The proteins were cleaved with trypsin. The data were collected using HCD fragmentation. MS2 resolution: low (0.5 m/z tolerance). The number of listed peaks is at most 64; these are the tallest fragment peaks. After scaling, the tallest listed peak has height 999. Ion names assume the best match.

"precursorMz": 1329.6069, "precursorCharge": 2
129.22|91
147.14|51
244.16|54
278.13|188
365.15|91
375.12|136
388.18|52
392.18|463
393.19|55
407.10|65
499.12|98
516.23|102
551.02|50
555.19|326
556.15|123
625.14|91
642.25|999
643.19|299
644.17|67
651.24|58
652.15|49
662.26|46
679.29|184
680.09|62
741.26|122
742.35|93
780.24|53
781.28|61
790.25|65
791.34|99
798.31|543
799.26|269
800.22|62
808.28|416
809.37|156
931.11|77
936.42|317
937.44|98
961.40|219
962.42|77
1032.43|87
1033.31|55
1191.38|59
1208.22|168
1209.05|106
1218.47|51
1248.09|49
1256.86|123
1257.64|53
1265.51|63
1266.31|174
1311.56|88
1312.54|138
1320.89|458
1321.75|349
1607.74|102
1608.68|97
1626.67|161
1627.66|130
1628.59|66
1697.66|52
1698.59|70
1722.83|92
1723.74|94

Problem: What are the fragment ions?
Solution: 147.14 = y1, 244.16 = b2, 278.13 = y2, 375.12 = y3-NH3, 388.18 = b4, 392.18 = y3, 393.19 = y3 13C, 499.12 = b5-NH3, 516.23 = b5, 555.19 = y4, 556.15 = y4 13C, 625.14 = y5-NH3, 642.25 = y5, 643.19 = y5 13C, 651.24 = a6, 662.26 = b6-NH3, 679.29 = b6, 680.09 = b6 13C, 741.26 = y6, 781.28 = y7-NH3, 790.25 = b7-H2O, 791.34 = b7-NH3, 798.31 = y7, 799.26 = y7 13C, 808.28 = b7, 809.37 = b7 13C, 931.11 = b16++, 936.42 = b8, 937.44 = b8 13C, 961.40 = y8, 962.42 = y8 13C, 1032.43 = y9, 1033.31 = y9 13C, 1208.22 = y21++, 1218.47 = y11, 1265.51 = y22++, 1311.56 = b11, 1320.89 = prec-H2O++, 1607.74 = y14, 1626.67 = b14, 1627.66 = b14 13C, 1697.66 = b15, 1722.83 = y15, 1723.74 = y15 13C

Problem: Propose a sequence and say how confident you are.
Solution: KDSGQYEKDFLEADAYGVSYNMK
Confidence: 0.99

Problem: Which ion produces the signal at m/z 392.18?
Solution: At m/z 392.18: y3, corresponding to the last 3 residues (NMK), charge 1+.

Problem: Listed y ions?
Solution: y1, y2, y3, y4, y5, y6, y7, y8, y9, y11, y14, y15, y21 and y22.

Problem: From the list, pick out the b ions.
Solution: b2, b4, b5, b6, b7, b8, b11, b14, b15 and b16.